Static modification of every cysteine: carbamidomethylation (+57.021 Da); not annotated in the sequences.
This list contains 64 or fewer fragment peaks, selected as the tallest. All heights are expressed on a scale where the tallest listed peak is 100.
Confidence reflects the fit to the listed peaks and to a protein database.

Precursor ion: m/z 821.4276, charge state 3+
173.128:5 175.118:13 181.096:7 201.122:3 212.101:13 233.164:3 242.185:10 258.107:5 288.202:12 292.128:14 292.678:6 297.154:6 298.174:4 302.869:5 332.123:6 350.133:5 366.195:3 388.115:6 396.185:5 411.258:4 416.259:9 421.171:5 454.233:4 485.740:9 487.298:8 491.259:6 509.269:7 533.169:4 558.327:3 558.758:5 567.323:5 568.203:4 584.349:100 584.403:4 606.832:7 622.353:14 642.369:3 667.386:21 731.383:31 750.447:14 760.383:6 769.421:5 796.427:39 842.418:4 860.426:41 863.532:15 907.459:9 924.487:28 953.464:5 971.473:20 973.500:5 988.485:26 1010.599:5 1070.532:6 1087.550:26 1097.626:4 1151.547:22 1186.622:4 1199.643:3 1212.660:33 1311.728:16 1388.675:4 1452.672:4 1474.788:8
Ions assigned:
y1 +R: 175.118
y2 +L: 288.202
y3 +Q: 416.259
y4 +A: 487.298
y5 +P: 584.349
y5(2+): 292.678
y6 +M[Oxidation]: 731.383
y6(2+): 366.195
y7 +E: 860.426
y8 +Q: 988.485
y9 +Y: 1151.547
y12 +SDV: 1452.672
b2 +LK: 242.185
b7: 750.447
b8 +L: 863.532
b9 +F: 1010.599
b10 +S: 1097.626
b11 +D: 1212.660
b11(2+): 606.832
b12 +V: 1311.728
b13 +Y: 1474.788
y5-NH3: 567.323
y6-CH4SO: 667.386
y7-CH4SO: 796.427
y7-H2O: 842.418
y8-CH4SO: 924.487
y8-H2O(2+): 485.740
y9-CH4SO: 1087.550
y10-CH4SO: 1186.622
y12-CH4SO: 1388.675
int SL-CO: 173.128
int SL: 201.122
int PN: 212.101
int QE: 258.107
int YQ: 292.128
int PAQ: 297.154
int PSL: 298.174
int FSD-H2O: 332.123
int FSD: 350.133
int PNPS: 396.185
int PSLL: 411.258
int YQE: 421.171
int PNPSL: 509.269
int PSLLF: 558.327
int YQEM[Oxidation]: 568.203
int PNPSLL: 622.353
Shortlist:
1. LKPNPSLLFSDVYQEM[Oxidation]PAQLR	confident, 99%
Formula: C111H176N28O33S | Calculated mass: 2461.2675 Da | Precursor error: -2.7 ppm

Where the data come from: The sample under study is from Mus musculus. Sample details: genotype: wild type; treatment: anti-DBT antibody pull-down. The digest was prepared with trypsin. Recorded with HCD fragmentation (instrument: Q Exactive).